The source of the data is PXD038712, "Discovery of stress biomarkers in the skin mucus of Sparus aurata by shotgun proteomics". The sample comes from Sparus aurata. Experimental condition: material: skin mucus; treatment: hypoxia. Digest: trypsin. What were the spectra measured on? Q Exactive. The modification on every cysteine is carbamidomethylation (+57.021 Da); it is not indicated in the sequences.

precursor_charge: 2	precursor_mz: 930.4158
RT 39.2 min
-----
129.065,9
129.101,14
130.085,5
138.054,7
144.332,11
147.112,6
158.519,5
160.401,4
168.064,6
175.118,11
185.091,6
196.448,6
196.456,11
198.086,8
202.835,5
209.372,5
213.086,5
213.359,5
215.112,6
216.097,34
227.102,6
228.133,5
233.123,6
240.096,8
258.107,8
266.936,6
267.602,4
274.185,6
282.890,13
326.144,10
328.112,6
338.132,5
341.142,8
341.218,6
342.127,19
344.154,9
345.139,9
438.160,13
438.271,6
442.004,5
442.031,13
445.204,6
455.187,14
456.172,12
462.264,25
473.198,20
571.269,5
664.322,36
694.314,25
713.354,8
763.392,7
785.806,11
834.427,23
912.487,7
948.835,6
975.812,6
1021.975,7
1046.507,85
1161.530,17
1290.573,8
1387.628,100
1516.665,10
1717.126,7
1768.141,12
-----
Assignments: {"175.12": "y1 +R", "274.19": "y2 +V", "462.26": "y4 +ST", "664.32": "y6 +SD", "763.39": "y7 +V", "834.43": "y8 +A", "1046.51": "y10 +PD", "1161.53": "y11 +D", "1290.57": "y12 +E", "1387.63": "y13 +P", "694.31": "y13++", "1516.67": "y14 +E", "129.07": "b2 +GA", "216.10": "b3 +S", "344.15": "b4 +Q", "473.20": "b5 +E", "198.09": "b3-H2O", "326.14": "b4-H2O", "455.19": "b5-H2O", "456.17": "b5-NH3", "445.20": "a5", "185.09": "DP-CO internal", "213.09": "DP internal", "227.10": "EP internal", "240.10": "QE-H2O internal", "258.11": "QE internal", "328.11": "DPD internal", "342.13": "PED internal", "345.14": "SQE internal"}
Likeliest peptide: GASQEPEDPDAVSDSTVR (firm, 99%)
Molecular formula: C74H118N22O34
Precursor error: -0.6 ppm
Matched intensity: 68%
Source protein: Protein phosphatase, Mg2+/Mn2+ dependent, 1J (ppm1j, A0A671YT47)
Residues: 203-220
Taxon: Sparus aurata
Precursor neutral mass: 1858.817 Da